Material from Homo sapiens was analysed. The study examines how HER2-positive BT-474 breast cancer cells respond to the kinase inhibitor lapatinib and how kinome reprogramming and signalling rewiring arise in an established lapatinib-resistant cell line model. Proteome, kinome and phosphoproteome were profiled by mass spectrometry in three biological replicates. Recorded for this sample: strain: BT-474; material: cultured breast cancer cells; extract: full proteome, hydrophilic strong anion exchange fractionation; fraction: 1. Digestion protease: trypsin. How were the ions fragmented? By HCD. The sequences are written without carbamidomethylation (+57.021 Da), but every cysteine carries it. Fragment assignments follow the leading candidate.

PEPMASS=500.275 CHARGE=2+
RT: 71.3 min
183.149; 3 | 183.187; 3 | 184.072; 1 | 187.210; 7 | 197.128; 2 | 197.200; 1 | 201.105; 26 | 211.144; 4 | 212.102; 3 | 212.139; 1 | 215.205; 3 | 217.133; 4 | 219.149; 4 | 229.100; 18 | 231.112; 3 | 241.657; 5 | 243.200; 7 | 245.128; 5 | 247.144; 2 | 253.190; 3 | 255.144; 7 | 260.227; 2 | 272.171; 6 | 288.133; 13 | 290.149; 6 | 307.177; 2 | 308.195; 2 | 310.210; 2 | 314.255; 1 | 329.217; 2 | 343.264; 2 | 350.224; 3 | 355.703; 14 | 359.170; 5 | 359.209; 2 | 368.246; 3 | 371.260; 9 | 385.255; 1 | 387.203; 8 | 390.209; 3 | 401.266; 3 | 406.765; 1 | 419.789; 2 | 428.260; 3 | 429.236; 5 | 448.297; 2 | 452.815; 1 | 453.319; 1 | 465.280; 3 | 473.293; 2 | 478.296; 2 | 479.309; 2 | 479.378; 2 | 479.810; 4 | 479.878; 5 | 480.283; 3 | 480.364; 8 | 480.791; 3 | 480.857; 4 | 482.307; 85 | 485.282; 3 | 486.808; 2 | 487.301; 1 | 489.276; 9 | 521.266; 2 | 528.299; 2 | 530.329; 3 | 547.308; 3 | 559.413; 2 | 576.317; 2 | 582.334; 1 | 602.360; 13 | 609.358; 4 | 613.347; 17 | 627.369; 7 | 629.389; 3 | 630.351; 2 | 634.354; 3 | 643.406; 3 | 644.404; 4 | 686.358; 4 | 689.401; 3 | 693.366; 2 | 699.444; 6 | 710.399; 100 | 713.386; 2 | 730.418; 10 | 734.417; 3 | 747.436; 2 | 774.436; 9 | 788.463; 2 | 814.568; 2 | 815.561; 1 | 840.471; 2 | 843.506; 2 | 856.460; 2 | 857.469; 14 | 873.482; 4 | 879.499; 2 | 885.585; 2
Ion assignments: 272.171 y2, 385.255 y3, 482.307 y4, 241.657 y4^2, 613.347 y5, 307.177 y5^2, 710.399 y6, 355.703 y6^2, 857.469 y7, 429.236 y7^2, 290.149 b2, 387.203 b3, 255.144 y2-NH3, 465.280 y4-NH3, 693.366 y6-NH3, 359.209 a3, 183.149 internal-PL-CO, 201.105 internal-PM-CO, 211.144 internal-PL, 217.133 internal-FP-CO, 229.100 internal-PM, 245.128 internal-FP, 308.195 internal-PLP
Sequence: (carb)-VFPMPLPR (confidence 99%)
Calculated mass: 998.5372 Da
Backbone bonds with an ion: 6 of 7
Measured neutral mass: 998.535 Da